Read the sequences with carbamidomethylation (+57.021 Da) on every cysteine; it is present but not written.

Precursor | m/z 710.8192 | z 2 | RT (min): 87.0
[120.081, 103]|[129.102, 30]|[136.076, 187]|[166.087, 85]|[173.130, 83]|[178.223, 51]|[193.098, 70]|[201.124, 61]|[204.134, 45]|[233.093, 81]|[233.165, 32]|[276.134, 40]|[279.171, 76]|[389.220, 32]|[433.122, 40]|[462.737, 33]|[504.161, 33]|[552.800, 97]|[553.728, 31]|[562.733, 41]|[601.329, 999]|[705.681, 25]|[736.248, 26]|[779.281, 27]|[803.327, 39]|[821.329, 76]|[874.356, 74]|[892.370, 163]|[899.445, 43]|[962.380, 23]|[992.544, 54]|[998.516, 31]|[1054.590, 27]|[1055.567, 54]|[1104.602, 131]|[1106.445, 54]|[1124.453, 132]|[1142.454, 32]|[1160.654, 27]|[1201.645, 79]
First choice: QFISDDDAYSIF (confident)
Precursor error: +3.1 ppm; Share of listed intensity explained: 32%; Bonds covered: 6 of 11; Residues the ladder does not order: Q1-F2, S4-D7, Y9-S10
Labelled peaks: imm(Y) 136.076; b8 892.370; b10-H2O 1124.453; imm(F) 120.081; y1 166.087; b7 821.329; y2 279.171; b8-H2O 874.356; b2 276.134; SDDD internal 433.122; b7-H2O 803.327; b3 389.220; b10 1142.454

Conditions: enzyme=trypsin. Instrument = Orbitrap Fusion Lumos; fragmentation = HCD.